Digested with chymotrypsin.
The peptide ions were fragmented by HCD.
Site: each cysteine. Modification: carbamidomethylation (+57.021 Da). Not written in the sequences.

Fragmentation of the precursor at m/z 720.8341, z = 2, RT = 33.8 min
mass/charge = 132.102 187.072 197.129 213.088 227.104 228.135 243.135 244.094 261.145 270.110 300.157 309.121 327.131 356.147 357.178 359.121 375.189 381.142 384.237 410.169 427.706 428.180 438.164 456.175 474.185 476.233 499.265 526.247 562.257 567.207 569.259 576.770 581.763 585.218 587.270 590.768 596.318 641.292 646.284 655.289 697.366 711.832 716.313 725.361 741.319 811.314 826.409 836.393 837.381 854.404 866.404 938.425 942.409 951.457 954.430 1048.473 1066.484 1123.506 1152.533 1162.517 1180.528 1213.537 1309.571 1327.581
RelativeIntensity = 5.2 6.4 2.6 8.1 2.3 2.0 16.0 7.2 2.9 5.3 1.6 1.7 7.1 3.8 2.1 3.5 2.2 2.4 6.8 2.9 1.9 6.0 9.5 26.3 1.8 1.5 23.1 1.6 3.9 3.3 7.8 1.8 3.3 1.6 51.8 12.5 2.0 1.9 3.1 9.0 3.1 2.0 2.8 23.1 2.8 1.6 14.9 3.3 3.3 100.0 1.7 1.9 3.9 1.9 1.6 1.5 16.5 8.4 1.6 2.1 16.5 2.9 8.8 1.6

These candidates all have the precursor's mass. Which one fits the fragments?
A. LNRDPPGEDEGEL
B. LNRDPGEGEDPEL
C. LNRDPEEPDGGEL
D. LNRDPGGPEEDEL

The answer is LNRDPEEPDGGEL, option C. Count of matched b and y ions: 15 for A, 13 for B, 24 for C and 13 for D.

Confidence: 99%
What each peak is: 132.102 [y1], 261.145 [y2], 375.189 [y4], 587.270 [y6], 716.313 [y7], 942.409 [y9], 1213.537 [y11], 1327.581 [y12], 228.135 [b2], 384.237 [b3], 499.265 [b4], 596.318 [b5], 725.361 [b6], 854.404 [b7], 427.706 [b7²⁺], 951.457 [b8], 476.233 [b8²⁺], 1066.484 [b9], 1123.506 [b10], 562.257 [b10²⁺], 1180.528 [b11], 590.768 [b11²⁺], 1309.571 [b12], 655.289 [b12²⁺], 243.135 [y2-H2O], 300.157 [y3-H2O], 357.178 [y4-H2O], 569.259 [y6-H2O], 836.393 [b7-H2O], 837.381 [b7-NH3], 1048.473 [b9-H2O], 1162.517 [b11-H2O], 581.763 [b11-H2O²⁺], 646.284 [b12-H2O²⁺], 697.366 [a6], 826.409 [a7], 1152.533 [a11], 711.832 [prec-H2O²⁺], 187.072 [int. GE], 213.088 [int. DP], 227.104 [int. PE], 244.094 [int. GGE], 270.110 [int. PDG], 327.131 [int. PDGG], 356.147 [int. PEE], 359.121 [int. DGGE], 456.175 [int. PDGGE]